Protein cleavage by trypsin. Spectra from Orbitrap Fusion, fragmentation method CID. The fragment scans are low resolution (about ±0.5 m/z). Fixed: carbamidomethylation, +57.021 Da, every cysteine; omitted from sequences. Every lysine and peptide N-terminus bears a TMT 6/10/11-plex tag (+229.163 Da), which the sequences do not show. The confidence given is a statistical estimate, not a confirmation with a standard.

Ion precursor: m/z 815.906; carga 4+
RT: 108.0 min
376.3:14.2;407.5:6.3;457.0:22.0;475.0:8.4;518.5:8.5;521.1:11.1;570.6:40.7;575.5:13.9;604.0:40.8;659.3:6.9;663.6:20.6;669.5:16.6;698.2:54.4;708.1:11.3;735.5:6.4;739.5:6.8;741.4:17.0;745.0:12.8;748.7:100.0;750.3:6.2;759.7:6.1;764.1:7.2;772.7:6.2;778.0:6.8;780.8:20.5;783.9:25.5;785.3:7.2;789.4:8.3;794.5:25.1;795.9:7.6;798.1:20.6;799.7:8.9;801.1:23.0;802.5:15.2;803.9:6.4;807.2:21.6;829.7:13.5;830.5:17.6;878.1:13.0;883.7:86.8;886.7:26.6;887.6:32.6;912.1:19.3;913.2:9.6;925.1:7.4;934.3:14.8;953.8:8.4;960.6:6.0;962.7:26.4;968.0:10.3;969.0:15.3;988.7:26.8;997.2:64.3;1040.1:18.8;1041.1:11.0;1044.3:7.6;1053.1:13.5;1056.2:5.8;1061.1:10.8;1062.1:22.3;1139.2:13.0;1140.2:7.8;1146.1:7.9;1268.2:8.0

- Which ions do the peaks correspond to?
    376.3 y1 +K
  475.0 y4++ +TNK
  518.5 y5++ +S
  575.5 y6++ +N
  604.0 y7++ +G
  669.5 y8++ +M
  698.2 y9++ +G
  748.7 y10++ +T
  969.0 y13++ +YNY
  997.2 y14++ +G
  741.4 y16+++ +VE
  783.9 y17+++ +Q
  570.6 b7++
  883.7 b12++
  934.3 b13++ +T
  962.7 b14++ +G
  878.1 y12-H2O++
  925.1 b13-H2O++
  785.3 a4

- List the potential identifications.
  FM[Oxidation]CEVQVEGYNYTGMGNSTNKK
Reliability: confident